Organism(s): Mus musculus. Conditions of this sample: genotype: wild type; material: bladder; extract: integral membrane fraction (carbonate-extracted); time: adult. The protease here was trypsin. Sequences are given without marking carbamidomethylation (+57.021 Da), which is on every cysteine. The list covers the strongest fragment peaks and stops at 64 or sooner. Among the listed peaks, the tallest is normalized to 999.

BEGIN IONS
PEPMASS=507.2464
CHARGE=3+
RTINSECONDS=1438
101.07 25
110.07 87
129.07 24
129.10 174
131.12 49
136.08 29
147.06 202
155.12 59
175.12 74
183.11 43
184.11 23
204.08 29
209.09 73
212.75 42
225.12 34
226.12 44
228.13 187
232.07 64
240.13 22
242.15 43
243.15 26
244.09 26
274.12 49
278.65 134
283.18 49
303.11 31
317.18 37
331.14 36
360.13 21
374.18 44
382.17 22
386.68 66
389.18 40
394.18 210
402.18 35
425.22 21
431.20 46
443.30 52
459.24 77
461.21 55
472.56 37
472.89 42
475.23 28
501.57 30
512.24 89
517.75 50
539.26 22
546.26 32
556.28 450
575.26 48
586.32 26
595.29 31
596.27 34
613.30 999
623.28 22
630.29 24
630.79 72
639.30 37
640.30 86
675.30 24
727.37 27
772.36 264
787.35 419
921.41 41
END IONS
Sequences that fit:
* NKQDIGSHQSYSR | 99%
Molecular formula: C62H98N22O23
Theoretical neutral mass: 1518.7175 Da
Mass error: -0.1 ppm
Explained intensity: 17%
Bond coverage: 9 of 12
Protein's organism: Mus musculus
Interpreted peaks: 175.12 [y1 +R] | 425.22 [y3 +YS] | 512.24 [y4 +S] | 640.30 [y5 +Q] | 389.18 [y6²⁺ +H] | 921.41 [y8 +GS] | 461.21 [y8²⁺] | 517.75 [y9²⁺ +I] | 575.26 [y10²⁺ +D] | 639.30 [y11²⁺ +Q] | 243.15 [b2 +NK] | 623.28 [y5-NH3] | 630.29 [y11-H2O²⁺] | 630.79 [y11-NH3²⁺] | 226.12 [b2-NH3] | 539.26 [b10-H2O²⁺] | 501.57 [precursor-NH3³⁺] | 101.07 [imm Q] | 110.07 [imm H] | 136.08 [imm Y]